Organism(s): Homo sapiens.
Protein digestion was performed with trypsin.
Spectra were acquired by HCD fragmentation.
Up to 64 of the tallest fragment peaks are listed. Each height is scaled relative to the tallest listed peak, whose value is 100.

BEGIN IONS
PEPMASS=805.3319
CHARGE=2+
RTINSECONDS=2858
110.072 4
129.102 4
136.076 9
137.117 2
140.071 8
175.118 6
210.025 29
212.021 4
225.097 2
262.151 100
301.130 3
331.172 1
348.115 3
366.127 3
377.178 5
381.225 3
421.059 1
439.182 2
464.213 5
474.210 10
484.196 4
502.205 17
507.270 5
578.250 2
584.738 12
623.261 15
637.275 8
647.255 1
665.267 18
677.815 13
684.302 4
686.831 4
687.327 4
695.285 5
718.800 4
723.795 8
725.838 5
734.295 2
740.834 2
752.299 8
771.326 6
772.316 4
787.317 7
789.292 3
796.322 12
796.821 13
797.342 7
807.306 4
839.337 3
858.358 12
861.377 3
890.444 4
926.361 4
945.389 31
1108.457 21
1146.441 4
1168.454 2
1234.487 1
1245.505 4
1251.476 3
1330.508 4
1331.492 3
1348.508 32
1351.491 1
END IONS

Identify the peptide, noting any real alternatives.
{"YGGSHYSSSGYSN[Deamidated]SR": "high"}

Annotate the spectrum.
110.072: immonium H, 136.076: immonium Y, 175.118: y1, 225.097: SH internal, 262.151: y2, 301.130: HY internal, 366.127: YSN[Deamidated] internal, 377.178: y3, 464.213: y4, 474.210: a5, 484.196: b5-18, 502.205: b5, 623.261: y11^2, 637.275: a6, 647.255: b6-18, 665.267: b6, 684.302: y6, 695.285: y13^2, 723.795: y14^2, 734.295: b7-18, 752.299: b7, 771.326: y7, 796.322: parent-18^2, 796.821: parent-17^2, 839.337: b8, 858.358: y8, 926.361: b9, 945.389: y9, 1108.457: y10, 1146.441: b11, 1245.505: y11, 1330.508: b13-18, 1331.492: b13-17, 1348.508: b13

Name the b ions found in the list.
b5, b6, b7, b8, b9, b11 and b13.

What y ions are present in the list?
y1, y2, y3, y4, y6, y7, y8, y9, y10, y11, y13 and y14.

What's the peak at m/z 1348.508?
That peak, m/z 1348.508, is b13: the first 13 residues (YGGSHYSSSGYSN), charge 1+.

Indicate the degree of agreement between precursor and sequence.
m/z (calc) = 805.3293; error = +3.2 ppm.